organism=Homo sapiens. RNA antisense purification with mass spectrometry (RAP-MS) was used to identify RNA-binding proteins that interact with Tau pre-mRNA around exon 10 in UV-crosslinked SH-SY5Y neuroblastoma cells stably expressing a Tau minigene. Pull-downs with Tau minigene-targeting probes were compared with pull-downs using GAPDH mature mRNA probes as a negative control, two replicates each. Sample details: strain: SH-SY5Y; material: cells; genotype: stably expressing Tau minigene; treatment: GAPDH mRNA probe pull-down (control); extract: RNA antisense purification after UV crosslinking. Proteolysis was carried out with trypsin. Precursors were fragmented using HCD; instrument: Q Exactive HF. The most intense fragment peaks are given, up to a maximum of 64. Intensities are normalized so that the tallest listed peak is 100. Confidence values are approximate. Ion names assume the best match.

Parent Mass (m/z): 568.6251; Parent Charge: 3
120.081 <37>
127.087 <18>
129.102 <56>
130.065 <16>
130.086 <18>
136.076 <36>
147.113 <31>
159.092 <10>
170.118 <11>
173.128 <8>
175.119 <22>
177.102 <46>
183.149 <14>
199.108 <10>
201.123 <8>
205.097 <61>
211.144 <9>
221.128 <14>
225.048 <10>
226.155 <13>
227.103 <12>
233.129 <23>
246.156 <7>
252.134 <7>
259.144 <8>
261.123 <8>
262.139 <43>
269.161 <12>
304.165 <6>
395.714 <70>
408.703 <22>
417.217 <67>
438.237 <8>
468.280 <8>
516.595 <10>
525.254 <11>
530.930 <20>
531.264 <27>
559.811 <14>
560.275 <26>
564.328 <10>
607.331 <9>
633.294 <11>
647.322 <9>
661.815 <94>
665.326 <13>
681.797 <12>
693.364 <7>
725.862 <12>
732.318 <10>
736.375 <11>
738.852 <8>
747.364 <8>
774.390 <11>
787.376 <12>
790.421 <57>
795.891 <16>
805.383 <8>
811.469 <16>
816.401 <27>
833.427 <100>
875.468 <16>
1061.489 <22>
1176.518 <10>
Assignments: y1 147.113, y2 262.139, y11^2+ 661.815, y12^2+ 747.364, y13^2+ 795.891, y13^3+ 530.930, b2 211.144, y1-H2O 129.102, y1-NH3 130.086, y12-NH3^2+ 738.852, y13-NH3^2+ 787.376, a2 183.149, imm. F 120.081, y13^3+ 13C 531.264
Best match: LPK[+43.0058]PSRDELFTDDK, 40%
Neutral mass: 1702.853 Da